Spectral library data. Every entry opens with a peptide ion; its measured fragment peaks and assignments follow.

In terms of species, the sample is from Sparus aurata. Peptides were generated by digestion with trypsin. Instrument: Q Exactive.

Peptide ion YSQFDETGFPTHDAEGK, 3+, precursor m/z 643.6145
> (136.076,100) Imm-Y
> (147.113,9) y1
> (177.423,6)
> (178.086,10)
> (181.060,9)
> (204.134,21) y2
> (208.107,6)
> (211.108,10)
> (216.098,14) internal SQ
> (223.107,24) a2
> (228.134,17)
> (231.113,12)
> (233.092,6) b2-H2O
> (245.077,14) internal DE
> (263.102,9) internal FD
> (283.039,7)
> (325.149,8)
> (328.112,9)
> (342.177,12)
> (361.152,7) b3-H2O
> (373.151,7)
> (379.159,7) b3
> (404.213,7) y4
> (420.245,8)
> (427.703,12) y8^2
> (442.236,9)
> (451.194,13) internal PTHD
> (474.750,7)
> (519.243,7) y5
> (522.226,7) internal PTHDA
> (525.258,6)
> (542.572,7)
> (635.788,7) y12-H2O^2
> (651.275,15) internal PTHDAE
> (656.298,24) y6
> (664.314,11)
> (757.346,9) y7
> (783.276,8)
> (786.213,12)
> (811.382,12)
> (812.385,16)
> (836.393,9) y8-H2O
> (854.400,75) y8
> (868.705,7)
> (1057.476,9)
> (1058.484,25) y10
> (1179.251,7)
> (1462.307,8)
Confidence in the match: high, 99%